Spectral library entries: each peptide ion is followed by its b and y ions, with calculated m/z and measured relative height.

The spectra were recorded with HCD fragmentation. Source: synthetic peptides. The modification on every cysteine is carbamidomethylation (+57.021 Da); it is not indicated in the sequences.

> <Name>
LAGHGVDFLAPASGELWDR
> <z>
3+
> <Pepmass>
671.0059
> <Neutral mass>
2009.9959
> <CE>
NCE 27
m/z       Relative  annotation
-----------------------------
175.119   71        y1
185.128   63        b2
242.150   25        b3
290.146   20        y2
399.201   53        b8(2+)
436.230   14        b5
455.743   54        b9(2+)
476.225   73        y3
491.261   29        b10(2+)
515.751   999       y9(2+)
535.299   30        b6
551.270   117       y10(2+)
589.309   54        y4
650.326   60        b7
718.352   33        y5
775.373   162       y6
797.394   292       b8
862.405   266       y7
910.478   231       b9
933.442   135       y8
981.515   461       b10
1030.495  461       y9
1101.532  49        y10

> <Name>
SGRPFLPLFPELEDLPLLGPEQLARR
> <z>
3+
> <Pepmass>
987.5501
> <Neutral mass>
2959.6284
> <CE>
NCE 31
m/z       Relative  annotation
-----------------------------
145.061   5         b2
175.119   95        y1
301.162   284       b3
322.204   96        y5(2+)
331.220   6         y2
378.214   12        b7(2+)
398.215   3         b4
402.257   4         y3
434.756   5         b8(2+)
435.251   32        y7(2+)
463.762   53        y8(2+)
508.290   12        b9(2+)
515.341   5         y4
520.304   31        y9(2+)
545.283   10        b5
556.816   6         b10(2+)
576.846   6         y10(2+)
621.338   11        b11(2+)
625.372   148       y11(2+)
643.400   11        y5
658.367   58        b6
677.880   13        b12(2+)
681.914   999       y12(2+)
739.428   72        y13(2+)
742.401   7         b13(2+)
755.420   5         b7
799.914   34        b14(2+)
803.949   11        y14(2+)
856.456   16        b15(2+)
860.491   75        y15(2+)
868.504   36        b8
869.495   31        y7
904.983   11        b16(2+)
926.517   40        y8
961.525   10        b17(2+)
973.539   67        y17(2+)
1015.572  102       b9
1018.067  5         b18(2+)
1039.601  11        y9
1046.578  7         b19(2+)
1047.073  13        y18(2+)
1103.615  5         y19(2+)
1152.141  83        y20(2+)
1208.684  10        y21(2+)
1241.668  34        b11
1249.738  25        y11
1330.744  105       y23(2+)
1354.752  6         b12
1362.822  16        y12
1393.766  26        b25(2+)
1483.794  14        b13
1598.821  145       b14
1711.905  18        b15

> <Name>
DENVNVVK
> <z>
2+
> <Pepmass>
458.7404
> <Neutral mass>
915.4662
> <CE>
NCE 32
m/z       Relative  annotation
-----------------------------
147.113   476       y1
245.077   563       b2
246.181   458       y2
345.250   173       y3
359.120   172       b3
458.188   43        b4
459.293   573       y4
558.361   392       y5
572.231   26        b5
671.299   41        b6
672.404   999       y6
801.446   20        y7

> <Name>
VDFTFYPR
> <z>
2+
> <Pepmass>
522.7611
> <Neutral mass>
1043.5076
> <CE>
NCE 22
m/z       Relative  annotation
-----------------------------
175.119   25        y1
215.103   777       b2
272.172   254       y2
291.655   10        y4(2+)
342.179   17        y5(2+)
362.171   245       b3
415.713   590       y6(2+)
435.235   511       y3
463.219   191       b4
473.227   14        y7(2+)
582.303   999       y4
610.287   67        b5
683.351   776       y5
773.350   32        b6
830.420   979       y6
870.403   2         b7
945.446   405       y7